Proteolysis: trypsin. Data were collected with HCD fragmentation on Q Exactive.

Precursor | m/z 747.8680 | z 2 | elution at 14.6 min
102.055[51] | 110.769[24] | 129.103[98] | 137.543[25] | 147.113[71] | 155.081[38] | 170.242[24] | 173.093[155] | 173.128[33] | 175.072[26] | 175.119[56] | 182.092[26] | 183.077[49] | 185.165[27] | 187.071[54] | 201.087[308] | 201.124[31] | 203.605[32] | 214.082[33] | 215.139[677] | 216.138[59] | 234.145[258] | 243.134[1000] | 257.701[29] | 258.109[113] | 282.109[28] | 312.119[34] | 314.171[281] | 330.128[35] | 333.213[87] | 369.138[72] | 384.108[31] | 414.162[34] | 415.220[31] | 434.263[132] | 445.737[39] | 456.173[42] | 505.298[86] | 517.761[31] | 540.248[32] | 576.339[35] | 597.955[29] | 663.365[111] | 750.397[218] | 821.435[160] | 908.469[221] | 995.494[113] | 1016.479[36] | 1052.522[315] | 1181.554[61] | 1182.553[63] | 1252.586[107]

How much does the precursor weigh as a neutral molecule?
1493.721 Da, the result of (m/z minus 1.00728) times 2.

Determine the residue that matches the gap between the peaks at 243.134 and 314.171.
That is a gap of 71.037, so it matches alanine (A) (residue mass 71.037).

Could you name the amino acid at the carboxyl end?
Lysine, symbol K.

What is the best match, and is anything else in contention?
LEAEGSSASSAATVSK (prob. 99%)

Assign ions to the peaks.
147.113: y1+, 234.145: y2+, 333.213: y3+, 434.263: y4+, 505.298: y5+, 576.339: y6+, 663.365: y7+, 750.397: y8+, 821.435: y9+, 908.469: y10+, 995.494: y11+, 1052.522: y12+, 1181.554: y13+, 243.134: b2+, 314.171: b3+, 129.103: y1-H2O+, 445.737: y10-H2O++, 517.761: y12-H2O++, 215.139: a2+, 155.081: int. AT-H2O, 173.093: int. AT, 173.128: int. TV-CO, 175.072: int. SS, 183.077: int. EA-H2O, 187.071: int. EG, 201.087: int. EA, 201.124: int. TV, 258.109: int. AEG, 312.119: int. EAE-H2O, 330.128: int. EAE, 102.055: E immonium, 1182.553: y13+ isotope

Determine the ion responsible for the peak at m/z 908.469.
Ion y10+ is the peak at m/z 908.469: the last 10 residues (SASSAATVSK), charge 1+.

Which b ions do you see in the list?
b2 and b3.